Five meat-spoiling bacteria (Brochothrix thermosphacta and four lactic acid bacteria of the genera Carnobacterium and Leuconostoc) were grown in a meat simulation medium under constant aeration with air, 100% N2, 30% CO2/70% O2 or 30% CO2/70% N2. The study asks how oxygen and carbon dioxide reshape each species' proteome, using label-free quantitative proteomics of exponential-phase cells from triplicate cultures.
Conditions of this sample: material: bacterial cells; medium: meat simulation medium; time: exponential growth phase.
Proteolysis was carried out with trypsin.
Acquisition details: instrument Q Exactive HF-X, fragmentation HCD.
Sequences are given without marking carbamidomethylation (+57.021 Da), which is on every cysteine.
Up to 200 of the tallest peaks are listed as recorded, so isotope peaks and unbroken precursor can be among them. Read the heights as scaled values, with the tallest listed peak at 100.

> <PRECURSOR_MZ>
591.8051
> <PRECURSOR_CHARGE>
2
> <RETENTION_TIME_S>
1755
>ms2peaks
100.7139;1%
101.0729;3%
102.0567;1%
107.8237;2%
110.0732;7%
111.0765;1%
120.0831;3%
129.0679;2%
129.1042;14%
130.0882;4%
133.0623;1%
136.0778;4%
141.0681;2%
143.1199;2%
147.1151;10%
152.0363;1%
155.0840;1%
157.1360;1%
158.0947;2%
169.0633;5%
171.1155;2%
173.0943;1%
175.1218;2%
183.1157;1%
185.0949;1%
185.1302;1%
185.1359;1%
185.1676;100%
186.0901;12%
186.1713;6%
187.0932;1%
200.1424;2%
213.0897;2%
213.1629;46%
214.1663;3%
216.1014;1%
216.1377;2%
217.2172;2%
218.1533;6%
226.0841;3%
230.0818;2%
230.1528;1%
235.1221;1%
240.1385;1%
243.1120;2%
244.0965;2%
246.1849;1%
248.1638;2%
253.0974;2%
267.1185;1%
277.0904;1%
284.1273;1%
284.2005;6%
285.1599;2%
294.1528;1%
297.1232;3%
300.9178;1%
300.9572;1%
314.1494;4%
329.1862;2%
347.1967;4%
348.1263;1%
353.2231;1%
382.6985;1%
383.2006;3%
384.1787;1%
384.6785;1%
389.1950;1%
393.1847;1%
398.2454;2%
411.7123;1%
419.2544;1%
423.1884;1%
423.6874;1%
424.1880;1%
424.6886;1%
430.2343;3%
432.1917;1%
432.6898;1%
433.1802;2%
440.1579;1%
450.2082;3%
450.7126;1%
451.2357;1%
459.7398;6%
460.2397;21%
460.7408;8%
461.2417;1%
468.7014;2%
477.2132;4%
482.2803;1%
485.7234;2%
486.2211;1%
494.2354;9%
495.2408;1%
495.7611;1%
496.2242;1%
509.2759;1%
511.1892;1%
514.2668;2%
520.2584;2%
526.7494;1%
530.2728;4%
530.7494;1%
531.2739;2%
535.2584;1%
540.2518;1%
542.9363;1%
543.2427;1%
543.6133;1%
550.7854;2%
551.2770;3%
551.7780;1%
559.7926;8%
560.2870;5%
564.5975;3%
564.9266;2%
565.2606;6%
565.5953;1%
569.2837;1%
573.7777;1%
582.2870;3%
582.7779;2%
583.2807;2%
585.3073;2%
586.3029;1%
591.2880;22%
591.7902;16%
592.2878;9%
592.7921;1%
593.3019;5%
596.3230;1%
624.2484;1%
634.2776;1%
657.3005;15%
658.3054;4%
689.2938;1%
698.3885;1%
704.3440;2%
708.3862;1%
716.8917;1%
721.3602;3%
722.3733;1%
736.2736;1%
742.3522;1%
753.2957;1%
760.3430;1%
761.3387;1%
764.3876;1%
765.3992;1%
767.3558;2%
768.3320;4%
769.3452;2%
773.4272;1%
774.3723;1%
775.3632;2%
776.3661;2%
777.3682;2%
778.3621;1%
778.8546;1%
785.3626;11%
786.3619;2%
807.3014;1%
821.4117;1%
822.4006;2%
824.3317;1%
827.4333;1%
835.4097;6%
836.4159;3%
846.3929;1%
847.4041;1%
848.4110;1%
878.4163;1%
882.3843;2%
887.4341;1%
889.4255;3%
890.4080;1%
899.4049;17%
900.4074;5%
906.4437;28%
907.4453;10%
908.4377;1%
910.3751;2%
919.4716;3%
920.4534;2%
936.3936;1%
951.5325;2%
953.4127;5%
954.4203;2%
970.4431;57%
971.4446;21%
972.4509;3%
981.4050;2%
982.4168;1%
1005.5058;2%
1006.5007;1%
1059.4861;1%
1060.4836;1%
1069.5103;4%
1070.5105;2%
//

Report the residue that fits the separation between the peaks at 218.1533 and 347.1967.
With a residue mass of 129.0426, glutamate (E) matches the gap of 129.0434.

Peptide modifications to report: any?
Yes, the following: oxidation on M7.

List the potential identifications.
LVANQYM[Oxidation]EAK, probability 99%

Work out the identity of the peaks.
imm. Q: 101.07
imm. E: 102.06
y1-H2O: 129.10
y1-NH3: 130.09
imm. Y: 136.08
int VA-CO: 143.12
y1: 147.12
int AN-CO: 158.09
int VA: 171.12
a2: 185.17
int AN: 186.09
a2 isotope: 186.17
int AN isotope: 187.09
y2-H2O: 200.14
b2: 213.16
b2 isotope: 214.17
y2: 218.15
int NQ: 243.11
int M[Oxidation]E: 277.09
b3: 284.20
int VAN: 285.16
int ANQ: 314.15
y3-H2O: 329.19
y3: 347.20
int M[Oxidation]EA: 348.13
y6-H2O++: 384.18
y6-H2O++ isotope: 384.68
y6++: 393.18
b4: 398.25
y4-CH4SO: 430.23
int YM[Oxidation]E: 440.16
y7++: 450.21
y7++ isotope: 450.71
y8-NH3++: 477.21
y8++: 485.72
y8++ isotope: 486.22
y4: 494.24
y4 isotope: 495.24
b5-NH3: 509.28
int YM[Oxidation]EA: 511.19
y9-NH3++: 526.75
y9++: 535.26
y5-CH4SO: 593.30
y5: 657.30
y5 isotope: 658.31
y6-CH4SO: 721.36
y6-H2O: 767.36
y6-NH3: 768.33
y6: 785.36
y6 isotope: 786.36
y7-CH4SO: 835.41
y7-CH4SO isotope: 836.42
y7-NH3: 882.38
y7: 899.40
y7 isotope: 900.41
y8-CH4SO: 906.44
y8-CH4SO isotope: 907.45
y8-NH3: 953.41
y8-NH3 isotope: 954.42
y8: 970.44
y8 isotope: 971.44
y8 2nd isotope: 972.45
y9: 1069.51
y9 isotope: 1070.51

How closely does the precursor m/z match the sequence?
Referenced to the computed m/z of 591.7948, the error is +17.4 ppm.